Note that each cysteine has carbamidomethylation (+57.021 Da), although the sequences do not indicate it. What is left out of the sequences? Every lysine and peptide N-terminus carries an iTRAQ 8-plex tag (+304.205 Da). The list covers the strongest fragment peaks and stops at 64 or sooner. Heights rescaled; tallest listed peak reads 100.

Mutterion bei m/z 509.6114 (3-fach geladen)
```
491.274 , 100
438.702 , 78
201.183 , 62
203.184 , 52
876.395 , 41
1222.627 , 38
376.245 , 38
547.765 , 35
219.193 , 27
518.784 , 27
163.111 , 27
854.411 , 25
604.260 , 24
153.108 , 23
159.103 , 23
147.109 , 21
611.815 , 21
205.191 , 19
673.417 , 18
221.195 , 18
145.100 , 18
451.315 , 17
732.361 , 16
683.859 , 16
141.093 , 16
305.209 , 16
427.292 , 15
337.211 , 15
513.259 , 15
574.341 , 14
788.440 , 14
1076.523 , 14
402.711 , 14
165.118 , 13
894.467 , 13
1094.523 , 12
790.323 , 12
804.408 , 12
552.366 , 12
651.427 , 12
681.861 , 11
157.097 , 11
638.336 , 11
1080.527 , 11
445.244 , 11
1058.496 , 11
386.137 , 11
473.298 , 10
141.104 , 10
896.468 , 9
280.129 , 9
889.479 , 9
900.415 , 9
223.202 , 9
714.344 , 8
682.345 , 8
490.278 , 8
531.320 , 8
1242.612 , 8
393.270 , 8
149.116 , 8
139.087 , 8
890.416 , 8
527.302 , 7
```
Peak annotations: {"tag ion": 305.209, "b1": 376.245, "y5^2": 445.244, "y1": 451.315, "b2": 491.274, "y6^2": 518.784, "y2": 552.366, "b3": 638.336, "y3": 651.427, "y4": 788.440, "b5": 876.395, "y5": 889.479, "b7-H2O": 1058.496, "b7": 1076.523}
Peptide candidates:
  ADFTDVTK and a sodium ion in place of a proton (+21.982 Da), position not fixed by the fragments	90%
Precursor neutral mass: 1525.812 Da

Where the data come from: In terms of species, the sample is from Capra hircus. Experimental condition: strain: Anhui white goat; material: ovary; itraq mix: prepubertal and pubertal ovaries. The protease used was trypsin. Acquisition instrument: Q Exactive HF.